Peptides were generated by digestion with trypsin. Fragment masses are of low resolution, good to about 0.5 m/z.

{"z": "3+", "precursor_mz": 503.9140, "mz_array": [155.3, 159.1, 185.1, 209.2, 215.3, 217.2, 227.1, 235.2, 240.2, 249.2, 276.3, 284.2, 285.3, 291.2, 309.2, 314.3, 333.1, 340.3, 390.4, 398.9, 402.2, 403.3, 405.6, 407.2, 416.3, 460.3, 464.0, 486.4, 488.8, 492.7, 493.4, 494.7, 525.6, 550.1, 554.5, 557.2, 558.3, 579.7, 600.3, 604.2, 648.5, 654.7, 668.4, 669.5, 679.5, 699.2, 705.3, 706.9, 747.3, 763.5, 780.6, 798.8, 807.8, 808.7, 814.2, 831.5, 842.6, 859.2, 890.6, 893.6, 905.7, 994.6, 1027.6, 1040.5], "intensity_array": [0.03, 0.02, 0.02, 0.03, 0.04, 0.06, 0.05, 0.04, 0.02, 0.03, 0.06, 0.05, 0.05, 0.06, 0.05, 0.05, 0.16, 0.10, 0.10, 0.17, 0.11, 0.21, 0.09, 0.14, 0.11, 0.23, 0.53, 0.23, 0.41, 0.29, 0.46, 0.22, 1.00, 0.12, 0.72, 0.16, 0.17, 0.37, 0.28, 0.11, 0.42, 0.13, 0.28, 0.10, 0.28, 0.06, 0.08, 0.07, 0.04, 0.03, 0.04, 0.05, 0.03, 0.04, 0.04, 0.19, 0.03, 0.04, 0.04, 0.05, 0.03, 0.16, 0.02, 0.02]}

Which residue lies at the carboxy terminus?
The residue is arginine (R).

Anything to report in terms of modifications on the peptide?
Yes, the following: a heavy SILAC label on R12.

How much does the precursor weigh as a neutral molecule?
1508.720 Da; that is (m/z − 1.00728) times 3.

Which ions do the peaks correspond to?
185.1: y1 | 215.3: b2 | 284.2: a3 | 340.3: y5(2+) | 403.3: y3 | 407.2: b7-H2O(2+) | 416.3: b7(2+) | 488.8: b8-H2O(2+) | 554.5: b9(2+) | 600.3: y9(2+) | 648.5: y10(2+) | 668.4: b6 | 669.5: b6 iso1 | 679.5: y5 | 831.5: b7 | 842.6: y6 | 994.6: b8

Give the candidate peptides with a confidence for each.
VDPDQLYYLMSR[Label:13C(6)15N(4)] 98%

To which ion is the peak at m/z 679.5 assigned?
Assignment for m/z 679.5: y5, i.e. the last 5 residues (YLMSR), charge 1+.